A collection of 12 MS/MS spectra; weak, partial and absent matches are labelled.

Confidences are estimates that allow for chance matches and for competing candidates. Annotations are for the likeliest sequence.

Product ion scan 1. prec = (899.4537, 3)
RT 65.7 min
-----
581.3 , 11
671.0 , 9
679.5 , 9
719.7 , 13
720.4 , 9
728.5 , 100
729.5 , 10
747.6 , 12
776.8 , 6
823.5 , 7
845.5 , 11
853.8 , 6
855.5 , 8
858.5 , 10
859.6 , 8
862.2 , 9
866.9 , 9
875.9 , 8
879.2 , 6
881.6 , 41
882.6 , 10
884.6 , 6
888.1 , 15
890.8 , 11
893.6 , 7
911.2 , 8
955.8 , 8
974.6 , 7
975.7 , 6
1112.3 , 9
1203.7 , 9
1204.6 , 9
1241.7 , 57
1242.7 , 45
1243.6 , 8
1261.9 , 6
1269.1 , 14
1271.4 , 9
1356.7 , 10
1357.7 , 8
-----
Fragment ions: [(858.5, "y8"), (1241.7, "y12"), (1356.7, "y13"), (747.6, "y14^2+"), (862.2, "y16^2+"), (845.5, "b5"), (974.6, "b6"), (1203.7, "b8"), (671.0, "b9^2+"), (728.5, "b10^2+"), (776.8, "b11^2+"), (884.6, "b13^2+"), (955.8, "b15^2+"), (1112.3, "b18^2+"), (1261.9, "b21^2+"), (893.6, "precursor-H2O^3+"), (1242.7, "y12 isotope"), (1357.7, "y13 isotope")]
First choice: (+304.21)-QIEAVENDHDPNTAAALEAVER, probability 99%

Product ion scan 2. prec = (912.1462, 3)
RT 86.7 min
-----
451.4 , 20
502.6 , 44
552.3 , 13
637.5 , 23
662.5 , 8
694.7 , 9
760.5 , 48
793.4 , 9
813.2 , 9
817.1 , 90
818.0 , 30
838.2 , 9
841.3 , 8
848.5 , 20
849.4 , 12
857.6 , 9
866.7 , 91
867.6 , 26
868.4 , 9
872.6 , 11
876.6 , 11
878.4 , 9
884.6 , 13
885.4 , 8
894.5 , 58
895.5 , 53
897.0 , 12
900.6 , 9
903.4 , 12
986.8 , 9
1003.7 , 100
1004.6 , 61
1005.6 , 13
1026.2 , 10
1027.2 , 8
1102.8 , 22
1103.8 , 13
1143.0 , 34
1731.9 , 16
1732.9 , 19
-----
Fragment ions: [(451.4, "y1"), (793.4, "y4"), (1003.7, "y6"), (502.6, "y6^2+"), (1102.8, "y7"), (662.5, "b3"), (848.5, "b5"), (637.5, "b9^2+"), (694.7, "b10^2+"), (760.5, "b11^2+"), (817.1, "b12^2+"), (1731.9, "b13"), (866.7, "b13^2+"), (1143.0, "b18^2+"), (857.6, "b13-H2O^2+"), (849.4, "b5 isotope"), (1004.6, "y6 isotope"), (1103.8, "y7 isotope"), (1732.9, "b13 isotope")]
First choice: (+304.21)-DNQADPNDVDMIVPLDNLK(+304.21), probability 90%

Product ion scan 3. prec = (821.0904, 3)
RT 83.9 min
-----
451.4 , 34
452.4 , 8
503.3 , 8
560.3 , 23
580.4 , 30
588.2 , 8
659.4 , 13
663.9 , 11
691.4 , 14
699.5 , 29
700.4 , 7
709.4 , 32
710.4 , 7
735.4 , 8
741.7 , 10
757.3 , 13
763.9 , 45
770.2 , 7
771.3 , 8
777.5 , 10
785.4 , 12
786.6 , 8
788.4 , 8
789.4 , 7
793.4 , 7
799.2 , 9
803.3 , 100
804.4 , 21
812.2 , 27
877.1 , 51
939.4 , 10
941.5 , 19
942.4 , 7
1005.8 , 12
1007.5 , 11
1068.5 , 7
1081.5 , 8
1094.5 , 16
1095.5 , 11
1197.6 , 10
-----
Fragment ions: [(451.4, "y1"), (580.4, "y2"), (709.4, "y3"), (735.4, "b4"), (939.4, "b6"), (1068.5, "b7"), (1197.6, "b8"), (663.9, "b9^2+"), (699.5, "b10^2+"), (763.9, "b11^2+"), (877.1, "b13^2+"), (941.5, "b14^2+"), (1005.8, "b15^2+"), (691.4, "y3-H2O"), (452.4, "y1 isotope"), (710.4, "y3 isotope")]
First choice: (+304.21)-DDTVGFEEEAEILEEK(+304.21), probability 90%

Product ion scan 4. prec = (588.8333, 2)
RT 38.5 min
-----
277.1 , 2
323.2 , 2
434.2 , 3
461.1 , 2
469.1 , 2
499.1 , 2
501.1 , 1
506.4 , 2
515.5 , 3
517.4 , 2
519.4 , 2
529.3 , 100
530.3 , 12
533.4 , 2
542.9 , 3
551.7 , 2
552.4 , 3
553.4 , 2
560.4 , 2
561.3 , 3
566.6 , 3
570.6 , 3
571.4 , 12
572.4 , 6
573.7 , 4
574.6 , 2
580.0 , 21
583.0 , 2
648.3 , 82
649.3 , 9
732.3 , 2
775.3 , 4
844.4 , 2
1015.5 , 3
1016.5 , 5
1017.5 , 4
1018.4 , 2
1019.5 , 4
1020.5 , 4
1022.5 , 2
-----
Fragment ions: no ion series assigned
First choice: no confident match

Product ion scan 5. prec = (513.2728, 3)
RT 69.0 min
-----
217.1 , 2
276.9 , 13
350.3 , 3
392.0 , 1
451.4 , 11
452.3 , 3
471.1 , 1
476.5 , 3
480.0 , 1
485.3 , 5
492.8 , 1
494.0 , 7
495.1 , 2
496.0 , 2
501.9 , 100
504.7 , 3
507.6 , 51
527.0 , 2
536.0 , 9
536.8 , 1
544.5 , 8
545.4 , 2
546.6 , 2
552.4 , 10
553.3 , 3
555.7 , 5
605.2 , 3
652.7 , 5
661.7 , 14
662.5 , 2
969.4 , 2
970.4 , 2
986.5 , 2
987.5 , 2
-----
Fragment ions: [(451.4, "y1"), (986.5, "y5"), (494.0, "y5^2+"), (552.4, "b3"), (276.9, "b3^2+"), (350.3, "b4^2+"), (544.5, "b7^2+"), (507.6, "precursor-H2O^3+"), (452.3, "y1 isotope"), (553.3, "b3 isotope")]
First choice: (+304.21)-SCGFSDWK(+304.21), probability 25%; else other, probability 75%

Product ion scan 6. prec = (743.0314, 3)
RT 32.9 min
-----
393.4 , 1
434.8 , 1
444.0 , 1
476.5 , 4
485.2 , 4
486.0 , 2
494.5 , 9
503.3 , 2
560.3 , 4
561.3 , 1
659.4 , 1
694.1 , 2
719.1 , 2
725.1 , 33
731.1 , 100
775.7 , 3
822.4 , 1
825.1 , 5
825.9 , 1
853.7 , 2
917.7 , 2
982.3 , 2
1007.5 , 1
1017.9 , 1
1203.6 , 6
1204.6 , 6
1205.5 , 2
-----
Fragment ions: no ion series assigned
First choice: unknown

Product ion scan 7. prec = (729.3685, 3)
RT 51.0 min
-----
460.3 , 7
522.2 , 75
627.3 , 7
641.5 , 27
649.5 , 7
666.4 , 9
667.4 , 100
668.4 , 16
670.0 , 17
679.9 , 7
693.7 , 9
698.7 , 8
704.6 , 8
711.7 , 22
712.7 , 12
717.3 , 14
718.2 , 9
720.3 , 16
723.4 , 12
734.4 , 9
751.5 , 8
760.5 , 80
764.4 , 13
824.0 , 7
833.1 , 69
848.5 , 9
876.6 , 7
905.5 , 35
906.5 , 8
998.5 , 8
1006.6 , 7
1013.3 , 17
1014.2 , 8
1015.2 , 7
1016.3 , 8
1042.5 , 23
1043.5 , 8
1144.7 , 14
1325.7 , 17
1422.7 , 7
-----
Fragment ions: [(522.2, "y4"), (734.4, "y6"), (848.5, "y7"), (905.5, "y8"), (1042.5, "y9"), (1325.7, "y12"), (1422.7, "y13"), (711.7, "y13^2+"), (760.5, "y14^2+"), (667.4, "b3"), (764.4, "b4"), (1144.7, "b8"), (641.5, "b9^2+"), (670.0, "b10^2+"), (833.1, "b13^2+"), (876.6, "b14^2+"), (1006.6, "b16^2+"), (717.3, "y6-NH3"), (751.5, "y14-H2O^2+"), (649.5, "b3-H2O"), (824.0, "b13-H2O^2+"), (723.4, "precursor-H2O^3+"), (668.4, "b3 isotope"), (718.2, "y6-NH3 isotope"), (906.5, "y8 isotope"), (1043.5, "y9 isotope")]
First choice: (+304.21)-TFNPPPSVHGNPDSPYR, probability 98%

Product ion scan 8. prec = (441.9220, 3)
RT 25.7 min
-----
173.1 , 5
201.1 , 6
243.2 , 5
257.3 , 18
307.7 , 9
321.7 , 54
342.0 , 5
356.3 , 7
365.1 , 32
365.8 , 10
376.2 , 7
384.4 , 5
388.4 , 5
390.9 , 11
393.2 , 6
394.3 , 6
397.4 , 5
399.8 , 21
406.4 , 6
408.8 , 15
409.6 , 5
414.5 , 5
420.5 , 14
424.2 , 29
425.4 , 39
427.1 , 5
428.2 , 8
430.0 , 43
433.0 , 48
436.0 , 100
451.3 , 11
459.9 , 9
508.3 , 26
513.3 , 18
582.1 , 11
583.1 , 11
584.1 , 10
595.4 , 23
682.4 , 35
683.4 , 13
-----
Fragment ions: [(451.3, "y1"), (508.3, "y2"), (595.4, "y3"), (682.4, "y4"), (342.0, "y4^2+"), (406.4, "y5^2+"), (376.2, "b1"), (513.3, "b2"), (257.3, "b2^2+"), (321.7, "b3^2+"), (365.1, "b4^2+"), (408.8, "b5^2+"), (397.4, "y5-H2O^2+"), (356.3, "b4-H2O^2+"), (399.8, "b5-H2O^2+"), (428.2, "b6-H2O^2+"), (436.0, "precursor-H2O^3+"), (683.4, "y4 isotope")]
First choice: (+304.21)-AHESSGK(+304.21), probability 90%

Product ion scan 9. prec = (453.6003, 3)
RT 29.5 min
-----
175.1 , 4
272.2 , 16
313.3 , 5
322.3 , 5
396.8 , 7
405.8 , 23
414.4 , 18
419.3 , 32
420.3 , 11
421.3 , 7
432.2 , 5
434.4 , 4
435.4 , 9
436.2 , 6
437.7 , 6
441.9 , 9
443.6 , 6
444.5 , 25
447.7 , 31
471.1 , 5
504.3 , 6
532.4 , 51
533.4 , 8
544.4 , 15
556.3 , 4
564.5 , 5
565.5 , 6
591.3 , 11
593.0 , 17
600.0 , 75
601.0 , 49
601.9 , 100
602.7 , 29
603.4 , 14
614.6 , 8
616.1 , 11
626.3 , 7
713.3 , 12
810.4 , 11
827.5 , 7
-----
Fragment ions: [(175.1, "y1"), (272.2, "y2"), (556.3, "y4"), (322.3, "y5^2+"), (827.5, "y7"), (414.4, "y7^2+"), (471.1, "y8^2+"), (419.3, "b1"), (532.4, "b2"), (544.4, "b7^2+"), (593.0, "b8^2+"), (626.3, "y5-NH3"), (313.3, "y5-H2O^2+"), (713.3, "y6-NH3"), (810.4, "y7-NH3"), (504.3, "a2"), (447.7, "precursor-H2O^3+"), (420.3, "b1 isotope"), (533.4, "b2 isotope")]
First choice: (+304.21)-NIPSSQRPR, probability 85%; else other, probability 15%

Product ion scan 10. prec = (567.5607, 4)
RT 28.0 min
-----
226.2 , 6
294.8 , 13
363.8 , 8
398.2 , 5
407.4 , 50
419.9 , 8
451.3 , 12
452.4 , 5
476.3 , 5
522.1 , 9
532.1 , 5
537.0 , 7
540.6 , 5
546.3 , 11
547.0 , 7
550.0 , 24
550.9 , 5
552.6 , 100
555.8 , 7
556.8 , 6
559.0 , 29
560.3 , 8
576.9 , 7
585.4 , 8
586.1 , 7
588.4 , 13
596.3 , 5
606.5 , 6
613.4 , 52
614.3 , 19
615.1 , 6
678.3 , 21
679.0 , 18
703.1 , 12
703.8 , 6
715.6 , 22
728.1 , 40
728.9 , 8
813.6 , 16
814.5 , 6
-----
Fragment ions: [(451.3, "y1"), (226.2, "y1^2+"), (588.4, "y2"), (294.8, "y2^2+"), (813.6, "y4"), (407.4, "y4^2+"), (715.6, "y10^2+"), (552.6, "y12^3+"), (476.3, "b2"), (613.4, "b3"), (419.9, "b5^2+"), (678.3, "b10^2+"), (728.1, "b11^2+"), (596.3, "b3-NH3"), (814.5, "y4 isotope")]
First choice: (+304.21)-GNHPQSSSQQVPQHK(+304.21), probability 95%

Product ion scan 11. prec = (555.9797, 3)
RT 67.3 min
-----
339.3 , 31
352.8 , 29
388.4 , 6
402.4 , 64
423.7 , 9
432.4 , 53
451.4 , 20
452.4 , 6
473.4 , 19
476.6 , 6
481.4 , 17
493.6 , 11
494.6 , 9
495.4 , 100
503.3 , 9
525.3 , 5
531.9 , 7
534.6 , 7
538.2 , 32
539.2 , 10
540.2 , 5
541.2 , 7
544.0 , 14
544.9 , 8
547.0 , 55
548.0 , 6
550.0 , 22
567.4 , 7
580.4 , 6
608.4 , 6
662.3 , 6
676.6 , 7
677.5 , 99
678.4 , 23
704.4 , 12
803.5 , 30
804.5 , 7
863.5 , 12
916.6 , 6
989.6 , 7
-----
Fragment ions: [(451.4, "y1"), (580.4, "y2"), (677.5, "y3"), (339.3, "y3^2+"), (863.5, "y4"), (432.4, "y4^2+"), (567.4, "b2"), (704.4, "b3"), (352.8, "b3^2+"), (803.5, "b4"), (402.4, "b4^2+"), (989.6, "b5"), (495.4, "b5^2+"), (544.0, "b6^2+"), (678.4, "y3 isotope"), (804.5, "b4 isotope")]
First choice: (+304.21)-FDHVWPEK(+304.21), probability 98%

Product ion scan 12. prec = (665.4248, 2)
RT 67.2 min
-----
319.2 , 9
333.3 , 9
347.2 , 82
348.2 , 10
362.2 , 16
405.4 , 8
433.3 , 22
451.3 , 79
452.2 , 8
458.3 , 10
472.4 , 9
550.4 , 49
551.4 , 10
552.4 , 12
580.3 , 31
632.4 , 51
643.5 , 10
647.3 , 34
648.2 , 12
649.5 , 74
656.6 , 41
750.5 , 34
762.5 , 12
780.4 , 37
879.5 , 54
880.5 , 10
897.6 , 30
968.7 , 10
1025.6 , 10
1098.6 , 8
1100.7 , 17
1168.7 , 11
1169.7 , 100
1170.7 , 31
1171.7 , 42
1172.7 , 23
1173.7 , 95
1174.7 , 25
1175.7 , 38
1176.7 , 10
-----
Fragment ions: [(451.3, "y1"), (550.4, "y2"), (750.5, "y4"), (897.6, "y5"), (968.7, "y6"), (362.2, "b1"), (433.3, "b2"), (580.3, "b3"), (780.4, "b5"), (879.5, "b6"), (762.5, "b5-H2O"), (405.4, "a2"), (552.4, "a3"), (656.6, "precursor-H2O^2+"), (452.2, "y1 isotope"), (551.4, "y2 isotope"), (880.5, "b6 isotope")]
First choice: (+304.21)-GAFSIVK(+304.21), probability 80%; else other, probability 20%

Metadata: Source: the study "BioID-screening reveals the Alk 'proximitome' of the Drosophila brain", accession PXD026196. Material from Drosophila melanogaster was analysed. Streptavidin pull-down of biotinylated proteins from larval brains, on-bead LysC/trypsin digestion, TMTpro labelling, high-pH reversed-phase fractionation; nanoLC C18 on Orbitrap Fusion Lumos, data-dependent SPS-MS3 reporter quantitation. Experimental condition: material: larval brain; extract: streptavidin pull-down of biotinylated proteins. Proteins were digested with trypsin. Setup: Orbitrap Fusion Lumos, CID. Fragment masses are of low resolution, good to about 0.5 m/z.